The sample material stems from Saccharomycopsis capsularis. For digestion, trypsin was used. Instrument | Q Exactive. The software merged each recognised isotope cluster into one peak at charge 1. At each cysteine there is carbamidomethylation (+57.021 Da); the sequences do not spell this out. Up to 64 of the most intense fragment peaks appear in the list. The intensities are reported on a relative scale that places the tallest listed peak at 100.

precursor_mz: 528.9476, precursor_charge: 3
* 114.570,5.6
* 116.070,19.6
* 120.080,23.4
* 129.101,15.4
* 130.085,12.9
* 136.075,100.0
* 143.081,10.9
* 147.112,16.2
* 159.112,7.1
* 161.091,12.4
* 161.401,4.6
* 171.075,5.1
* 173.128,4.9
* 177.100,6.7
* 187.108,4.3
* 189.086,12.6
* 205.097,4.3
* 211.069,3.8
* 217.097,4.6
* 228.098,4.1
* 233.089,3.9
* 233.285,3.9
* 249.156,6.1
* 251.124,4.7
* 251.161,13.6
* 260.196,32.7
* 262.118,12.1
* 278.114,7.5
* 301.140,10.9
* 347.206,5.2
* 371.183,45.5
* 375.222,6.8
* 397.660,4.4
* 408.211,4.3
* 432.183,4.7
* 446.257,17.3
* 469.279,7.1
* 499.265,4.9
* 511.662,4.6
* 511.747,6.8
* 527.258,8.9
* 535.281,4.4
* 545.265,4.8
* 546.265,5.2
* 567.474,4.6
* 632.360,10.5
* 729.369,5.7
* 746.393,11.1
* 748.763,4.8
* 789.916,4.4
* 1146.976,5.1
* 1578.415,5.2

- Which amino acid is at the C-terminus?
  K (lysine).

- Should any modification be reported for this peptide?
  No.

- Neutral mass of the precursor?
  Computed: 1583.821 Da. Method: (m/z − 1.00728) × 3.

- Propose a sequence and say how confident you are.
  STGFGLIYNSVADLK (prob. 99%)

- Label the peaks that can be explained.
  120.080 (F immonium), 129.101 (y1-H2O), 130.085 (y1-NH3), 136.075 (Y immonium), 147.112 (y1), 159.112 (SV-CO internal), 161.091 (a2), 171.075 (b2-H2O), 177.100 (GF-CO internal), 187.108 (SV internal), 189.086 (b2), 205.097 (GF internal), 228.098 (b3-H2O), 260.196 (y2), 262.118 (GFG internal), 278.114 (YN internal), 375.222 (y3), 432.183 (b5-H2O), 446.257 (y4), 545.265 (b6-H2O), 632.360 (y6), 729.369 (y7-NH3), 746.393 (y7)

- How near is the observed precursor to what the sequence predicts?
  m/z (calc) = 528.9471; error = +0.9 ppm.

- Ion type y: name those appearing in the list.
  y1, y2, y3, y4, y6 and y7.

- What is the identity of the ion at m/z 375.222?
  m/z 375.222 represents y3, namely the last 3 residues (DLK), charge 1+.